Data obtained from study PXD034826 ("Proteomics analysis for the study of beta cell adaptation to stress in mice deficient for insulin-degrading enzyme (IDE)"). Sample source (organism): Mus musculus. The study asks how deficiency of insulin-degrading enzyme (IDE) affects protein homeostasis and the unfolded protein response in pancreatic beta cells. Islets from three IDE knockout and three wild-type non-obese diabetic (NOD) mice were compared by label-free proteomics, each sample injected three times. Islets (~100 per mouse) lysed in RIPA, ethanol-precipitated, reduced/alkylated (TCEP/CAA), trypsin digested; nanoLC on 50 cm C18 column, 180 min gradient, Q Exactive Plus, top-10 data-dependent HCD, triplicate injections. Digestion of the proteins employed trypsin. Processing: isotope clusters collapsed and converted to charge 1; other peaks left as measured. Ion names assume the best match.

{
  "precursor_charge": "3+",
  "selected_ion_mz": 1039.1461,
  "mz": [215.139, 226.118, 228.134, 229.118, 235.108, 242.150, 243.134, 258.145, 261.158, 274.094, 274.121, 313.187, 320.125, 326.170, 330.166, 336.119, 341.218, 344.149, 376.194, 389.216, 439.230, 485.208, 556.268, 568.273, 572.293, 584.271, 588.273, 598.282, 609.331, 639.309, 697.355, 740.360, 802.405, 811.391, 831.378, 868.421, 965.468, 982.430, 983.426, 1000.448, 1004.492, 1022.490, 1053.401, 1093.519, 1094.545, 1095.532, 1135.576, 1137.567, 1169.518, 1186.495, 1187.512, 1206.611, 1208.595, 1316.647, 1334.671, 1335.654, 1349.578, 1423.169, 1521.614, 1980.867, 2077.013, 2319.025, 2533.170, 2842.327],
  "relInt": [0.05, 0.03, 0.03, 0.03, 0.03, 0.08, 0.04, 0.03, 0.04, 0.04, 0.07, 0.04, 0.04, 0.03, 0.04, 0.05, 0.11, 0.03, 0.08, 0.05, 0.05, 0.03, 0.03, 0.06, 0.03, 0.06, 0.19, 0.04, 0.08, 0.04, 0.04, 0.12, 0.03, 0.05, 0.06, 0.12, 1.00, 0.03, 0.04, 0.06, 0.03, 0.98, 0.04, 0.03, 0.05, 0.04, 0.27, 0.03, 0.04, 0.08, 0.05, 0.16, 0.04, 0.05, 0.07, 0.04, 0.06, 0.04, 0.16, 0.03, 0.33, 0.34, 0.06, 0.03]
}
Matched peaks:
| m/z | ion |
|---|---|
| 439.230 | y3 |
| 568.273 | y4 |
| 639.309 | y5 |
| 740.360 | y6 |
| 811.391 | y7 |
| 868.421 | y8 |
| 965.468 | y9 |
| 1022.490 | y10 |
| 1135.576 | y11 |
| 1206.611 | y12 |
| 1334.671 | y13 |
| 2842.327 | y26 |
| 598.282 | b6 |
| 1000.448 | b9 |
| 1186.495 | b11 |
| 1349.578 | b12 |
| 1521.614 | b14 |
| 1980.867 | b18 |
| 1004.492 | y10-H2O |
| 1316.647 | y13-H2O |
| 982.430 | b9-H2O |
| 983.426 | b9-NH3 |
| 215.139 | internal EI-CO |
| 226.118 | internal PGA |
| 228.134 | internal LN |
| 229.118 | internal ID |
| 235.108 | internal AY |
| 242.150 | internal LQ |
| 243.134 | internal EI |
| 261.158 | internal FL |
| 313.187 | internal LQA |
| 320.125 | internal GDF |
| 336.119 | internal YGD |
| 389.216 | internal FLQ |
Candidate: SEGPLNC[Carbamidomethyl]EIDAYGDFLQALGPGATAEYTR, very high
Elemental formula: C135H203N35O48S | Theoretical neutral mass: 3114.4240 Da | Precursor error: -2.4 ppm | Cleavages seen: 17 of 28 | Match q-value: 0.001 | Protein: Fucose-1-phosphate guanylyltransferase (Fpgt, G5E8F4) | Protein positions: 282-310 | Organism: Mus musculus | Precursor neutral mass: 3114.416 Da | Residues whose order the peaks leave open: S1-G3, P4-N6, C7-I9, D10-A11, G13-D14, F15-L16, Y27-R29